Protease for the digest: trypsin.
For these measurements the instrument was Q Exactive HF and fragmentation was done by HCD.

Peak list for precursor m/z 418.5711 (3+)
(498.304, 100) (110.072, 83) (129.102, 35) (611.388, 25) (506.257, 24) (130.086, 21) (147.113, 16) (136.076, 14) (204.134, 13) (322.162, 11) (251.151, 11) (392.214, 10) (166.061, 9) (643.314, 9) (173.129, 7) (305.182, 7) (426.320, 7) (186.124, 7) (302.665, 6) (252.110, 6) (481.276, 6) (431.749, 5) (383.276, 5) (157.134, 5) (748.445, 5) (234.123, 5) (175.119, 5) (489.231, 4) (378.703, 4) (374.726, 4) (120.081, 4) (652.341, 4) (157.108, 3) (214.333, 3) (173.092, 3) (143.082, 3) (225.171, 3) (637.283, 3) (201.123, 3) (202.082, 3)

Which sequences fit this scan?
RLIDIHNSTGK, probability 0.99

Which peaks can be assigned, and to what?
H immonium = 110.072; y1-H2O = 129.102; y1-NH3 = 130.086; y1 = 147.113; y2-H2O = 186.124; int NS = 202.082; y2 = 204.134; int IH = 251.151; int HN = 252.110; y3 = 305.182; y6²⁺ = 322.162; b6²⁺ = 374.726; y7²⁺ = 378.703; b3 = 383.276; y4 = 392.214; b7²⁺ = 431.749; b4-NH3 = 481.276; y5-NH3 = 489.231; b4 = 498.304; y5 = 506.257; b5 = 611.388; y6 = 643.314; b6 = 748.445

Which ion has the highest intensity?
That peak, m/z 498.304, is b4: the first 4 residues (RLID), charge 1+.